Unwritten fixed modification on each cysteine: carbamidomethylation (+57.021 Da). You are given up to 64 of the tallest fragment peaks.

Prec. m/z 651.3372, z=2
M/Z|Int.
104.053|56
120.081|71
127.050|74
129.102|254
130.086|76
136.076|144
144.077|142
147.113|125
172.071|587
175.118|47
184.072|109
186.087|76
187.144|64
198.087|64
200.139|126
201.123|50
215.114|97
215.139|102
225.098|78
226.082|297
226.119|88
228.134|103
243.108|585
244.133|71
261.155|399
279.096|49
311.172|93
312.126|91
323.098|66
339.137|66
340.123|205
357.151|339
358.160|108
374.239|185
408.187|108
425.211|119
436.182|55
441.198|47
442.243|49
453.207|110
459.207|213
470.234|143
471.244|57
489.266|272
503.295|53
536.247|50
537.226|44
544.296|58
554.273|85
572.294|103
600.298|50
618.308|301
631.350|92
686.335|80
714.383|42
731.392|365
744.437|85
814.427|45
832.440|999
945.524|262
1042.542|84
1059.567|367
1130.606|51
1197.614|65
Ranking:
- NGANITLEDINK | 99%
Mods: none | Formula: C54H92N16O21 | Intensity explained: 77% | Backbone bonds with an ion: 10 of 11 | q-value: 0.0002 | Organism: Segatella baroniae | Precursor neutral mass: 1300.660 Da | Order not shown by the fragments: N1-G2
Fragment annotation:
129.102 → y(1)-H2O
130.086 → y(1)-NH3
144.077 → a(2)
147.113 → y(1)
172.071 → b(2)
186.087 → internal-AN
187.144 → internal-IT-CO
200.139 → internal-NI-CO
215.114 → a(3)
215.139 → internal-IT
225.098 → b(3)-H2O
226.082 → b(3)-NH3
228.134 → internal-NI
243.108 → b(3)
261.155 → y(2)
339.137 → b(4)-H2O
340.123 → b(4)-NH3
357.151 → b(4)
358.160 → internal-LED
374.239 → y(3)
442.243 → a(5)
453.207 → b(5)-NH3
459.207 → internal-TLED
470.234 → b(5)
471.244 → internal-LEDI
489.266 → y(4)
600.298 → y(5)-H2O
618.308 → y(5)
731.392 → y(6)
814.427 → y(7)-H2O
832.440 → y(7)
945.524 → y(8)
1042.542 → y(9)-NH3
1059.567 → y(9)
1130.606 → y(10)

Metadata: Organism: Segatella baroniae B14. Sample conditions: strain: B14; material: cells; medium: M2-B. Proteins were proteolysed with trypsin. The spectra come from Q Exactive HF, and fragmentation was by HCD.